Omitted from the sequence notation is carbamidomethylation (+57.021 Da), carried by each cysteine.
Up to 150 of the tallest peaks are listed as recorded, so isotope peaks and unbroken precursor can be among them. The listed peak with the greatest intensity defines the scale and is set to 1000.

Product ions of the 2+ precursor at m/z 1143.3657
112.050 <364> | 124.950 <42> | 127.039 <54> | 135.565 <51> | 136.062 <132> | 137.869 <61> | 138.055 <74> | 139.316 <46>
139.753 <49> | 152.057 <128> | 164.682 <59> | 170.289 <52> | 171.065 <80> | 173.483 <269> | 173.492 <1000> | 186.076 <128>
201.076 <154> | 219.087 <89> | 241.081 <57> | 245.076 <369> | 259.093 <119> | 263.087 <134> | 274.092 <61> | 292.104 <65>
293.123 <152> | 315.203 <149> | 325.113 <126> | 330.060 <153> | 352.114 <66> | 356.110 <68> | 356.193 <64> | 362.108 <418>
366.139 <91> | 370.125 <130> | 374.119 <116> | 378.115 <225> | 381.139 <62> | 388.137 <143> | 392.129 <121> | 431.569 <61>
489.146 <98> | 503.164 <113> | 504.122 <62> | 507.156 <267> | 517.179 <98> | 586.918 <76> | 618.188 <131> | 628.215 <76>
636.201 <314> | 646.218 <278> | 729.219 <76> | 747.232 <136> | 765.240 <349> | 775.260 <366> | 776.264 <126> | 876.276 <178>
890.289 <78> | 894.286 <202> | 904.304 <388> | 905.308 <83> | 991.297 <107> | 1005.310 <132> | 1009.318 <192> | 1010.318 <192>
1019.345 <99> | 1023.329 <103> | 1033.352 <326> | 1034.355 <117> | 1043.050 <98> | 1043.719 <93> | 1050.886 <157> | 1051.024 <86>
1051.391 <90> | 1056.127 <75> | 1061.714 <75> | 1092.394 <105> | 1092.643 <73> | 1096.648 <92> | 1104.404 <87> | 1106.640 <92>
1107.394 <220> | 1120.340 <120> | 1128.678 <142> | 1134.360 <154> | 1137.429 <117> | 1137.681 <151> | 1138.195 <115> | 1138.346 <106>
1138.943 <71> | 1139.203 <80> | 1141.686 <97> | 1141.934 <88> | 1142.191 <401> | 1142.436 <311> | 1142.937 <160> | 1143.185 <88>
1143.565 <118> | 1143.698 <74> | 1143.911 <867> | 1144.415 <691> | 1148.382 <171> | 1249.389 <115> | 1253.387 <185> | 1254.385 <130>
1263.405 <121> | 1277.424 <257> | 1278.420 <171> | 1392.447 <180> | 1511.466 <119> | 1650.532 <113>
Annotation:
m/z 392.129: y3
m/z 636.201: y5
m/z 765.240: y6
m/z 894.286: y7
m/z 1023.329: y8
m/z 1511.466: y12
m/z 259.093: b2
m/z 388.137: b3
m/z 517.179: b4
m/z 646.218: b5
m/z 775.260: b6
m/z 890.289: b7
m/z 1134.360: b9
m/z 1263.405: b10
m/z 1392.447: b11
m/z 1650.532: b13
m/z 374.119: y3-H2O
m/z 503.164: y4-H2O
m/z 618.188: y5-H2O
m/z 747.232: y6-H2O
m/z 876.276: y7-H2O
m/z 1005.310: y8-H2O
m/z 1249.389: y10-H2O
m/z 241.081: b2-H2O
m/z 370.125: b3-H2O
m/z 628.215: b5-H2O
m/z 489.146: internal EDED
m/z 776.264: b6 iso1
Proposed sequence: EEEEEEDEDEEEEDEDEE (confidence 0.90); alternatively EEEEEEDEDEEEEDEEDE (confidence 0.10)
These differ by one swap of neighbours.
Molecular formula: C86H120N18O55
Theoretical neutral mass: 2284.7146 Da
Precursor mass error: +1.0 ppm
Share of listed intensity explained: 25%
Bonds covered: 12 of 17
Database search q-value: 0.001
Protein match: High mobility group protein B2 (HMGB2, P26583)
Location: 192-209
Species: Homo sapiens
Measured neutral mass: 2284.717 Da

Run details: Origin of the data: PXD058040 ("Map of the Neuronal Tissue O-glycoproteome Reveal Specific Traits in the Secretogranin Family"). The sample comes from Homo sapiens. Experimental condition: strain: SH-SY5Y; material: conditioned culture medium (secretome); genotype: wild type; medium: serum-free RPMI. The sample was digested using trypsin. The spectra come from Orbitrap Fusion, and fragmentation was by HCD.